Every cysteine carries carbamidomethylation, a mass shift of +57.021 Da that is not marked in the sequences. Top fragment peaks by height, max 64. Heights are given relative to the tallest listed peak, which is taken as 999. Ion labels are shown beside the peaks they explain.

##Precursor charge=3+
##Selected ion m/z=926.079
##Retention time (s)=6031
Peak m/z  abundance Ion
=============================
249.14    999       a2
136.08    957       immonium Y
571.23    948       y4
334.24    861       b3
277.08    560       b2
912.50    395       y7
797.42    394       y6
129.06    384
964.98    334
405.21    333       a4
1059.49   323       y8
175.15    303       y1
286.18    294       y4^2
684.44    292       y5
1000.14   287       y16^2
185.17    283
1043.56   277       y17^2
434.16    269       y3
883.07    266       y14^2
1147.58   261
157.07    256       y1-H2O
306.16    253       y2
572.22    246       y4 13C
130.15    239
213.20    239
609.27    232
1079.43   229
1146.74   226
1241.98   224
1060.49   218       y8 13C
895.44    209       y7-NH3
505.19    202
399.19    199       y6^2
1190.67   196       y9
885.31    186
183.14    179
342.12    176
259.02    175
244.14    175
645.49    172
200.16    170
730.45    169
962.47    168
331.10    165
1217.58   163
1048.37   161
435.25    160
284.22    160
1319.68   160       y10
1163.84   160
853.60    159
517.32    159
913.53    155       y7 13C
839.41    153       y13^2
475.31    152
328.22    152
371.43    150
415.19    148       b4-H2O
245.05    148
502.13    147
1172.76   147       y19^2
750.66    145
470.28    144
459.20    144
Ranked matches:
* LYGVEESAYSNEDEMFDLIHQMR (prob. 99%)
Theoretical neutral mass: 2775.2156 Da | Explained intensity: 59% | Bond coverage: 17 of 22 | Measured neutral mass: 2775.215 Da

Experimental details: Organism of origin: Mycolicibacterium smegmatis. Recorded for this sample: material: whole cells; medium: Middlebrook 7H9; time: mid-exponential phase (OD600 0.8); genotype: nagA deletion mutant. Digested with trypsin. Instrument | Orbitrap Fusion. Fragments were measured at unit resolution, so match them within 0.5 m/z.